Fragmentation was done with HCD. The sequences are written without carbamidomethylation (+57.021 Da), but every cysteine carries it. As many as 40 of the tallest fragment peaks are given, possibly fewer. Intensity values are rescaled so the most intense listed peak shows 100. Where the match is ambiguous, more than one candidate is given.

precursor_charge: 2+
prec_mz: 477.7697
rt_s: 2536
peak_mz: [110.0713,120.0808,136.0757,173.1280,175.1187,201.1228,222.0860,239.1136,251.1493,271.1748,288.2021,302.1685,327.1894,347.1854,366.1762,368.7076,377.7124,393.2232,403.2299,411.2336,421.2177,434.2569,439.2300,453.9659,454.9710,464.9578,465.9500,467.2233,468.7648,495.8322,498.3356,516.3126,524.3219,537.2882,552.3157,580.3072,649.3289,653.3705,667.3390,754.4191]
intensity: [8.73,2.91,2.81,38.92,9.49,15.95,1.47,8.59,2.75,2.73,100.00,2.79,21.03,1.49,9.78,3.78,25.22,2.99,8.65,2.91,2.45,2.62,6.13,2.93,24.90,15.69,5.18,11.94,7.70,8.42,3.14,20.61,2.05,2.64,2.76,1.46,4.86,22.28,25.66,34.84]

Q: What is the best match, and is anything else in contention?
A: SLTHLDIR
Match probability: 98%

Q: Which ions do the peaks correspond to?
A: 288.20 is y2; 173.13 is a2; 754.42 is y6; 667.34 is b6; 377.71 is y6(2+); 653.37 is y5; 327.19 is y5(2+); 516.31 is y4; 201.12 is b2; 467.22 is internal THLD; 366.18 is internal HLD; 175.12 is y1; 110.07 is imm. H; 403.23 is y3; 239.11 is internal TH; 468.76 is p-H2O(2+); 439.23 is b4; 649.33 is b6-H2O; 368.71 is y6-H2O(2+); 411.23 is a4; 302.17 is b3; 552.32 is b5; 251.15 is internal HL; 271.17 is y2-NH3; 434.26 is y7(2+); 421.22 is b4-H2O; 524.32 is a5

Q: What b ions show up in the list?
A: b2, b3, b4, b5 and b6.

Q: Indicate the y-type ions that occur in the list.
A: y1, y2, y3, y4, y5, y6 and y7.

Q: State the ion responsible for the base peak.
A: For m/z 288.2021, the assignment is y2: the last 2 residues (IR), charge 1+.

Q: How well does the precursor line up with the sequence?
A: The calculated value is m/z 477.7720, and the resulting error is -4.8 ppm.